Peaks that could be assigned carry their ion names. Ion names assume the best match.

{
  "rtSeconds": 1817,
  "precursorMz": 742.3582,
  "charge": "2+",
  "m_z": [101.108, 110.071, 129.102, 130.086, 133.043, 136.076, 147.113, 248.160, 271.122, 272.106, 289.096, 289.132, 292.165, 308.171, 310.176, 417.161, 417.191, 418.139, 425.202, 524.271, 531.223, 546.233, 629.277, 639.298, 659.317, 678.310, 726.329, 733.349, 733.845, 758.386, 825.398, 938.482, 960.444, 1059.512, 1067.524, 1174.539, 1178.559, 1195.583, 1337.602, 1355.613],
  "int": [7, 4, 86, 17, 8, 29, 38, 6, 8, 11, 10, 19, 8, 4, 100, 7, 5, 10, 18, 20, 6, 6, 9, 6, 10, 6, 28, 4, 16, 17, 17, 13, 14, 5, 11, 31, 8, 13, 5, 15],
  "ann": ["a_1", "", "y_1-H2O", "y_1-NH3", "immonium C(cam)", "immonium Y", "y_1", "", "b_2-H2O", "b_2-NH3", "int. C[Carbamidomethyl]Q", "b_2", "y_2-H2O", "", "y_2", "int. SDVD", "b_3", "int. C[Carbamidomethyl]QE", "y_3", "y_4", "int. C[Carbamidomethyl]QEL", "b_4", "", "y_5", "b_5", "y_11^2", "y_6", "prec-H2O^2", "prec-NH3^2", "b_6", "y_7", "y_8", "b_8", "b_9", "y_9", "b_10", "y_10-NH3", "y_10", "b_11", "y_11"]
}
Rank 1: KC[Carbamidomethyl]QELVSDVDYK
Chance of being right: 99%
Modifications: carbamidomethylation on C2; Formula: C63H102N16O23S; Monoisotopic mass: 1482.7024 Da; Mass error: -0.4 ppm; Bond coverage: 11 of 11; From protein: Nebulin (NEB, P20929); Position in protein: 2371-2382; Precursor neutral mass: 1482.702 Da; Order not fixed by the main ion series: none

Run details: Taxon: Homo sapiens. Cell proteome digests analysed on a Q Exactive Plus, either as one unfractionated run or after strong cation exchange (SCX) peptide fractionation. Digestion: trypsin. The peptide ions were fragmented by HCD.